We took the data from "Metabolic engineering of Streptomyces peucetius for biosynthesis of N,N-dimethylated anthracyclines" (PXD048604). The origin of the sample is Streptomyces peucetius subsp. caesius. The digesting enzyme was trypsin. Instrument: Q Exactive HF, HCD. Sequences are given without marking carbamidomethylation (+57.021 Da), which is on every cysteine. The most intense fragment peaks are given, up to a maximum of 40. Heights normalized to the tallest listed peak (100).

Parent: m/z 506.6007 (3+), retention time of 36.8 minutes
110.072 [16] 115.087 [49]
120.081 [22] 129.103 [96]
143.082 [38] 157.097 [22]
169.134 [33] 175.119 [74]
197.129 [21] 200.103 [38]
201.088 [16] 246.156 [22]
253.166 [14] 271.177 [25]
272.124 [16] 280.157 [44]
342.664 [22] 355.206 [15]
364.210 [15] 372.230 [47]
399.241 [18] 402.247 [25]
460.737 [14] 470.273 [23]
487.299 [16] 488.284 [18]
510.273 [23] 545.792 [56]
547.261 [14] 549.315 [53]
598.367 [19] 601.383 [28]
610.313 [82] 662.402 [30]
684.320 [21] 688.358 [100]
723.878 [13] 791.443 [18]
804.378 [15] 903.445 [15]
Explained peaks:
- a2, 115.087
- immonium F, 120.081
- internal-GV-CO, 129.103
- b2, 143.082
- internal-GV, 157.097
- y1, 175.119
- b3, 200.103
- internal-EA, 201.088
- y5^2, 280.157
- y8^2, 460.737
- y9^2, 510.273
- y10^2, 545.792
- y11^2, 610.313
- y13^2, 688.358
- y14^2, 723.878
- y7-NH3, 804.378
- y8-NH3, 903.445
Match: AAGVEAVVFDRGGNR (0.99)
Modifications: none | Intensity explained: 58% | Bonds covered: 9 of 14 | Source protein: Large ribosomal subunit protein uL18 (rplR, A0ABY6IA56) | Position in protein: 94-108 | Protein's organism: Streptomyces peucetius | Measured neutral mass: 1516.780 Da | Stretches of unproven order: V8-D10, R11-N14
Probable co-eluting peptide: LREAKEELFNLR, 3+, precursor 506.62. Ions: y3 402.247, b4 470.273, y4 549.315, b5 598.367, y5 662.402, y6 791.443